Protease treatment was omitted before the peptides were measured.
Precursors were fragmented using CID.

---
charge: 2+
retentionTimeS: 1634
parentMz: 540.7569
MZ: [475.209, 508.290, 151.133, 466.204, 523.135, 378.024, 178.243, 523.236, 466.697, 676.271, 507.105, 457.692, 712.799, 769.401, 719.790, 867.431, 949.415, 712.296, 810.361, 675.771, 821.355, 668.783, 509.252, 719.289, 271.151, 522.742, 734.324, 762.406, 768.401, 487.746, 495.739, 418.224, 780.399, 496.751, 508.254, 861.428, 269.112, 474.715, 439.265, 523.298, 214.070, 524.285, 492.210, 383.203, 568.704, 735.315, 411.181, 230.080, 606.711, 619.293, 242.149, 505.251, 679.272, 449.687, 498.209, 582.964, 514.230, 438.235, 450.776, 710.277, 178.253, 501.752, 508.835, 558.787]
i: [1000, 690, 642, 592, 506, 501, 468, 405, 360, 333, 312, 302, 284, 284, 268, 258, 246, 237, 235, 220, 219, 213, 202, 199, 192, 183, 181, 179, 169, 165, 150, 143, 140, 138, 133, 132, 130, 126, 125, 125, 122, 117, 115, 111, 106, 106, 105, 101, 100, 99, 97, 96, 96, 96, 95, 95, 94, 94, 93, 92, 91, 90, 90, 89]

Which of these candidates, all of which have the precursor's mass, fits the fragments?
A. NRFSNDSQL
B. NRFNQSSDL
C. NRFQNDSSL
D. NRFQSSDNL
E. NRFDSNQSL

Final answer: A, NRFSNDSQL. Matches among the b and y ions: 10 for A, 5 for B, 5 for C, 5 for D and 6 for E.

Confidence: 99%
Assigned peaks:
mz,ion
242.149,y2-H2O
271.151,b2
411.181,b7++
418.224,b3
466.204,b8-H2O++
466.697,b8-NH3++
475.209,b8++
505.251,b4
619.293,b5
734.324,b6
810.361,y7
821.355,b7
949.415,b8